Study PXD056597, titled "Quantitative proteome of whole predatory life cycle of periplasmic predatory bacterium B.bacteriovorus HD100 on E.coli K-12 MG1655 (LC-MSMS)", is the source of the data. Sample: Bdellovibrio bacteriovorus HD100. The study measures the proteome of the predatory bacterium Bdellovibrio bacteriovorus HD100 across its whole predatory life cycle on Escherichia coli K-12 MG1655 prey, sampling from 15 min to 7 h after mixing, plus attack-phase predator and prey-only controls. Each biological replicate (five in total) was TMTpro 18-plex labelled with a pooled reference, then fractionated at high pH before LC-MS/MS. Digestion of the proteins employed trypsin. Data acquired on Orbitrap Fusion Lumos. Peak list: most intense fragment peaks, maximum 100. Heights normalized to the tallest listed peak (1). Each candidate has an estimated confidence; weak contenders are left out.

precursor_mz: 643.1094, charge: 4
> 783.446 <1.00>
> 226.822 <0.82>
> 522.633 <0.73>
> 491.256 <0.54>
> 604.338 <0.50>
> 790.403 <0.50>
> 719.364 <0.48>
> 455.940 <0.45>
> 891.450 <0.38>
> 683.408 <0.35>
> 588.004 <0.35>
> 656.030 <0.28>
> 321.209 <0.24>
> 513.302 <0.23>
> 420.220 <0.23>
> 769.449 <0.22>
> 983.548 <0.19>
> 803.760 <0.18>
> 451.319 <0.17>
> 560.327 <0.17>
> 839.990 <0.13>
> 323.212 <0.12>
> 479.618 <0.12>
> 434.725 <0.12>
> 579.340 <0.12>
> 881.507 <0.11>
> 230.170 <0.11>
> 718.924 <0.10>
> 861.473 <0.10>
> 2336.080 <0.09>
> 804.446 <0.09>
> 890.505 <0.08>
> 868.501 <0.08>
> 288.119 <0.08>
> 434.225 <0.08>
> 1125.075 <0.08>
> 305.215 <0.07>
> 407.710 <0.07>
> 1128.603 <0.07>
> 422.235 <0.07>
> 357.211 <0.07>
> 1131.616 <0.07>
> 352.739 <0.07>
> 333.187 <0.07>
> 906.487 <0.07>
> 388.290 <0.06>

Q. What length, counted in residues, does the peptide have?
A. Length: 19 residues.

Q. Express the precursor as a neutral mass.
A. Using (m/z − 1.00728) × 4, the mass is 2568.408 Da.

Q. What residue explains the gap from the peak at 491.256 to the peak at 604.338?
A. The spacing of 113.082 matches leucine or isoleucine (L/I), whose residue mass is 113.084.

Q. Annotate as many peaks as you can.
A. {"b9++": 783.446, "b9+++": 522.633, "y5": 491.256, "y6": 604.338, "y8": 790.403, "y7": 719.364, "b7+++": 455.940, "y9": 891.450, "b7++": 683.408, "b13+++": 656.030, "y4": 420.220, "b13++": 983.548, "b10+++": 560.327, "b10++": 839.990, "b8+++": 479.618, "b11-H2O++": 881.507, "b8++": 718.924, "b11++": 890.505, "int ATD": 288.119, "cleaved tag": 305.215, "y3": 333.187}

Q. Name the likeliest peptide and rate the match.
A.
1. (+304.21)-RK(+304.21)QGATDAEITADLASASR 0.99

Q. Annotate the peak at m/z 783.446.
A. Peak at m/z 783.446, assigned b9++: the first 9 residues (RKQGATDAE), charge 2+.